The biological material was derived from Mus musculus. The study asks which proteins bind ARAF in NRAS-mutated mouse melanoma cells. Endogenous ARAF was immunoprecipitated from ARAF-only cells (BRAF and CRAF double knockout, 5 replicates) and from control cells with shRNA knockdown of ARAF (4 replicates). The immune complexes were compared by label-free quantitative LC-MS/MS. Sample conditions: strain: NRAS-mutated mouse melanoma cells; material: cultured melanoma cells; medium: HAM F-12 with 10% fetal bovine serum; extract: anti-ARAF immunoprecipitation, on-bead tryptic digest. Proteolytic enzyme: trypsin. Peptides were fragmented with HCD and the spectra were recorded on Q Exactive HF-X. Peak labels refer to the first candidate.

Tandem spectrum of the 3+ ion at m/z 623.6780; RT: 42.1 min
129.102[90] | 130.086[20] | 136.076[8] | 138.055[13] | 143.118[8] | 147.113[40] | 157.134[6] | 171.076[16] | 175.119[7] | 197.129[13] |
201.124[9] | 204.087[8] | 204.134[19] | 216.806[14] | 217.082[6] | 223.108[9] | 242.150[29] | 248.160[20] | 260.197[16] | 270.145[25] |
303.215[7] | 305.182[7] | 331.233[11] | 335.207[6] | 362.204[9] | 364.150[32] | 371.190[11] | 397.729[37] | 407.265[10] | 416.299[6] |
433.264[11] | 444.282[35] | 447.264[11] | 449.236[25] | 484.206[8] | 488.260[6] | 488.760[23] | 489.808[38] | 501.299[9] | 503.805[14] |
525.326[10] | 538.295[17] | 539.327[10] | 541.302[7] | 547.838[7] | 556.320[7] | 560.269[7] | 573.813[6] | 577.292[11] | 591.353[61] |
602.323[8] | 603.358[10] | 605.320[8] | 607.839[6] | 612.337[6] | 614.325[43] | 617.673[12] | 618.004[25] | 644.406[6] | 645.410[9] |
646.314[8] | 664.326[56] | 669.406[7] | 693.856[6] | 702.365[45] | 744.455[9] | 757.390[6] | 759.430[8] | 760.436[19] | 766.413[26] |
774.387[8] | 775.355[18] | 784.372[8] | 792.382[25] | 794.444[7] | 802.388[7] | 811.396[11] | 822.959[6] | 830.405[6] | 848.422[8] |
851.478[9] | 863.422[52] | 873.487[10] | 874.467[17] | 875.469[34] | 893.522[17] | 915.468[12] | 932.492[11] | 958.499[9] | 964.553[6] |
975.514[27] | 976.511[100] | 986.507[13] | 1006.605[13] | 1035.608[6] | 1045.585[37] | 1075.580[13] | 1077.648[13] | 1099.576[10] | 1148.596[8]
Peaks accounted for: 976.511 is y10 | 129.102 is y1-H2O | 664.326 is y7 | 863.422 is y9 | 702.365 is y14 2+ | 147.113 is y1 | 397.729 is b7 2+ | 766.413 is y15 2+ | 449.236 is y5 | 792.382 is y8 | 618.004 is prec-NH3 3+ | 488.760 is y10 2+ | 130.086 is y1-NH3 | 204.134 is y2 | 775.355 is y8-NH3 | 893.522 is b8 | 538.295 is y11 2+ | 503.805 is b9 2+ | 197.129 is a2 | 1006.605 is b9 | 1077.648 is b10 | 1075.580 is y11 | 617.673 is prec-H2O 3+ | 577.292 is y6 | 447.264 is b8 2+ | 539.327 is b10 2+ | 603.358 is b11 2+ | 958.499 is y10-H2O | 362.204 is y4 | 646.314 is y7-H2O | 560.269 is y6-NH3 | 794.444 is b7 | 305.182 is y3 | 693.856 is y14-NH3 2+ | 822.959 is y16 2+
Candidate: (pyro)-QIIKGRDVIAQSQSGTGK
Assignment confidence: 99%
Chemical formula: C79H137N25O27 | Mass error: +0.3 ppm | Cleavages seen: 14 of 17 | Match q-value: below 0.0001 | Neutral mass: 1868.012 Da | Stretches of unproven order: Q1-I2, G5-D7